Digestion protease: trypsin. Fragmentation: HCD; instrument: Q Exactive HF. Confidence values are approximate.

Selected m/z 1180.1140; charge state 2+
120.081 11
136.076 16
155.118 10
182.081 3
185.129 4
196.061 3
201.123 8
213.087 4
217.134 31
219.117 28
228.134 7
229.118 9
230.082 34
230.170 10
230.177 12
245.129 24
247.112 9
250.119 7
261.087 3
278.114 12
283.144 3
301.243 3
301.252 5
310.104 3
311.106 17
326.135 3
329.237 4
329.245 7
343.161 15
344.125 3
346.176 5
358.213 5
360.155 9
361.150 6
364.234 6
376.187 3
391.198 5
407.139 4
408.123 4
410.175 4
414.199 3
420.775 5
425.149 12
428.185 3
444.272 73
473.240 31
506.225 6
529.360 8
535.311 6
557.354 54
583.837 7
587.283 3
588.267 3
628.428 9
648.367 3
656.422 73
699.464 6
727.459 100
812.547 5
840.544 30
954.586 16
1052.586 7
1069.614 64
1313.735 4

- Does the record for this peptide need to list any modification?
  Affirmative: a TMT 6/10/11-plex tag on the N-terminus and oxidation on M16.

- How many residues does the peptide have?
  Peptide length = 18 residues.

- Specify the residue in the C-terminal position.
  The residue is tyrosine (Y).

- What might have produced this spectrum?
  [TMT6plex]-VDIVAINDPFIDLNYM[Oxidation]VY (99%)

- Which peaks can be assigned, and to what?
  120.081 (F immonium); 136.076 (Y immonium); 182.081 (y1); 185.129 (internal AI); 201.123 (internal DI-CO); 213.087 (internal DP); 217.134 (internal PF-CO); 219.117 (internal M[Oxidation]V-CO); 228.134 (internal IN); 229.118 (internal DI); 230.170 (cleaved tag); 245.129 (internal PF); 247.112 (internal M[Oxidation]V); 250.119 (internal NY-CO); 278.114 (internal NY); 301.243 (a1); 311.106 (internal YM[Oxidation]); 329.237 (b1); 343.161 (internal IND); 358.213 (internal PFI); 360.155 (internal DPF); 376.187 (internal FID); 391.198 (internal LNY); 410.175 (y3-H2O); 414.199 (internal AIND); 425.149 (internal NYM[Oxidation]); 428.185 (y3); 444.272 (b2); 473.240 (internal DPFI); 506.225 (internal DLNY); 529.360 (a3); 557.354 (b3); 628.428 (a4); 656.422 (b4); 699.464 (a5); 727.459 (b5); 812.547 (a6); 840.544 (b6); 954.586 (b7); 1052.586 (b8-NH3); 1069.614 (b8); 1313.735 (b10)

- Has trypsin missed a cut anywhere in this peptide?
  The peptide contains none.